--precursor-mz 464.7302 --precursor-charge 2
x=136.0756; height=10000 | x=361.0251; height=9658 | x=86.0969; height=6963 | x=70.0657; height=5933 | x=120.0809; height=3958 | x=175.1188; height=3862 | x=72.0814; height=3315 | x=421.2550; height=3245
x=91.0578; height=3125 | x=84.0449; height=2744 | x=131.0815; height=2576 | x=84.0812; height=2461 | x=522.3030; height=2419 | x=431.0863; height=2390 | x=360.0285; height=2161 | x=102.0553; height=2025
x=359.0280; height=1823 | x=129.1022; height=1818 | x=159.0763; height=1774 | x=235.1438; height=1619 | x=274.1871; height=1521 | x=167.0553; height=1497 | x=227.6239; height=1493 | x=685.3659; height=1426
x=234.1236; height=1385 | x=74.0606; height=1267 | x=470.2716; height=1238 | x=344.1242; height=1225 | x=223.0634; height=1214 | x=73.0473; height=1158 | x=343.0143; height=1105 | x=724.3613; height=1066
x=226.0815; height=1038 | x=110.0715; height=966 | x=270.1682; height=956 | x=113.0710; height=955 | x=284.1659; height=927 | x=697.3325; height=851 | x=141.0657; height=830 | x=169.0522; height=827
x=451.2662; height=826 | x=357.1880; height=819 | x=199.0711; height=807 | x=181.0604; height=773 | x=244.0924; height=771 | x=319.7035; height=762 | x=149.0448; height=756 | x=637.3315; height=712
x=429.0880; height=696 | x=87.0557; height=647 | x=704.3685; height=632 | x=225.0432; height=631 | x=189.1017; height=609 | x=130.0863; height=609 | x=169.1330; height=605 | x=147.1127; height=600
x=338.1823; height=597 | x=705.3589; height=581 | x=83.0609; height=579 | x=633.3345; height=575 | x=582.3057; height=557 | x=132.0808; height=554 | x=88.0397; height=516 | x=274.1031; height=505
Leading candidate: ENYTFVR [0.98]
Modifications: none; Molecular formula: C42H61N11O13; Matched intensity: 34%; Bonds covered: 5 of 6; Order taken from the database: E1-N2
Peak annotations:
| m/z | ion |
|---|---|
| 72.08 | imm. V |
| 74.06 | imm. T |
| 84.04 | imm. E-H2O |
| 87.06 | imm. N |
| 102.06 | a1 |
| 120.08 | imm. F |
| 136.08 | imm. Y |
| 175.12 | y1 |
| 226.08 | b2-H2O |
| 244.09 | b2 |
| 274.19 | y2 |
| 421.26 | y3 |
| 522.30 | y4 |
| 685.37 | y5 |

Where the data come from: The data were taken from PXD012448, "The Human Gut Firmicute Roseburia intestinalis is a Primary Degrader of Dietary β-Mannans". Species: Roseburia intestinalis L1-82. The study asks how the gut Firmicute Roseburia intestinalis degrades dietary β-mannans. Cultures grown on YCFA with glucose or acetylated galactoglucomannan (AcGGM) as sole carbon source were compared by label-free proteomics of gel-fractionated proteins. Sample conditions: strain: L1-82; genome: PRJNA30005; medium: YCFA with 0.5% glucose; time: mid-exponential phase. Digestion protease: trypsin. Acquisition: HCD on Q Exactive.